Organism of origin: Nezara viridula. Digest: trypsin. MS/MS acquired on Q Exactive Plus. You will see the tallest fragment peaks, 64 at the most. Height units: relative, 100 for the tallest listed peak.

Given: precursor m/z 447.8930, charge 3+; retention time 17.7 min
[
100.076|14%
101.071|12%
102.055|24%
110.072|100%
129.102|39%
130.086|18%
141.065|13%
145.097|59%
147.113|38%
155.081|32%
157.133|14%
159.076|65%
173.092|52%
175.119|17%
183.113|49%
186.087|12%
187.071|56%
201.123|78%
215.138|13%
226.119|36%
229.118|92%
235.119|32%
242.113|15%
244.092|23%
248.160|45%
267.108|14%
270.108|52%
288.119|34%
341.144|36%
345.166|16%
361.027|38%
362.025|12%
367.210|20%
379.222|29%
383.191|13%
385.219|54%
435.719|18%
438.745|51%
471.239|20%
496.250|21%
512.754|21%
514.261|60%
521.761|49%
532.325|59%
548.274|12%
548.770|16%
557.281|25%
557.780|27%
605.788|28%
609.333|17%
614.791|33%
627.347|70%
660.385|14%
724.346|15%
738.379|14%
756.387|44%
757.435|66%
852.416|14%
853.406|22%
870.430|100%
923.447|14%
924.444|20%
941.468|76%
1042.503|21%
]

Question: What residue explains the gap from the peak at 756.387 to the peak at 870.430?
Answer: Observed 114.043, residue mass 114.043, matched to asparagine (N).

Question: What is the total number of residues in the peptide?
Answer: Number of residues: 12.

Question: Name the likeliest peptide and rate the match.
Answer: IDATANELEHTK (99%)

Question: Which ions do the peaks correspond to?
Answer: 102.055: imm(E); 110.072: imm(H); 129.102: y1-H2O; 130.086: y1-NH3; 145.097: internal AT-CO; 147.113: y1; 155.081: internal AT-H2O; 159.076: internal DA-CO; 173.092: internal AT; 186.087: internal AN; 187.071: internal DA; 201.123: a2; 229.118: b2; 244.092: internal NE; 248.160: y2; 267.108: internal EH; 270.108: internal DAT-H2O; 288.119: internal DAT; 367.210: y3-H2O; 383.191: b4-H2O; 385.219: y3; 435.719: y7²⁺; 471.239: y8²⁺; 496.250: y4-H2O; 512.754: y9-H2O²⁺; 514.261: y4; 521.761: y9²⁺; 548.274: y10-H2O²⁺; 548.770: y10-NH3²⁺; 557.281: y10²⁺; 557.780: y10²⁺ 13C; 605.788: y11-H2O²⁺; 609.333: y5-H2O; 614.791: y11²⁺; 627.347: y5; 738.379: y6-H2O; 756.387: y6; 852.416: y7-H2O; 853.406: y7-NH3; 870.430: y7; 924.444: y8-NH3; 941.468: y8

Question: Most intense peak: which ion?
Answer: The ion imm(H) gives the peak at m/z 110.072; it corresponds to the immonium ion of histidine.

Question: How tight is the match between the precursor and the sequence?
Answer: By calculation the m/z is 447.8930, which means an error of 0.0 ppm.